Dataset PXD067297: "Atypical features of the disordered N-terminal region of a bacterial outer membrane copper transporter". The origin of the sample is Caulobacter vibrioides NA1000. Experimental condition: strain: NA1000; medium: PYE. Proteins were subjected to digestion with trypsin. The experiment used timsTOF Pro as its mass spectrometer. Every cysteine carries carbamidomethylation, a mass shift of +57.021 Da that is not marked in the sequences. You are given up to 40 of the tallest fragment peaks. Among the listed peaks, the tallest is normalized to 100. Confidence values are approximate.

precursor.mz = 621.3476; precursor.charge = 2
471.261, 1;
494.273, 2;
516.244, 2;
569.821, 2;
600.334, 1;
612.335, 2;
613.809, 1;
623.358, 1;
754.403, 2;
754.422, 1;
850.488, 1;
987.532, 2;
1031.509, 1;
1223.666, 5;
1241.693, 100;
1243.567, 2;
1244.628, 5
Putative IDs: {"TGAQLLETPRR": "possible"}
Precursor neutral mass: 1240.681 Da
Matched peaks: 471.261: b5, 612.335: precursor-H2O^2, 754.422: y6-NH3, 1241.693: precursor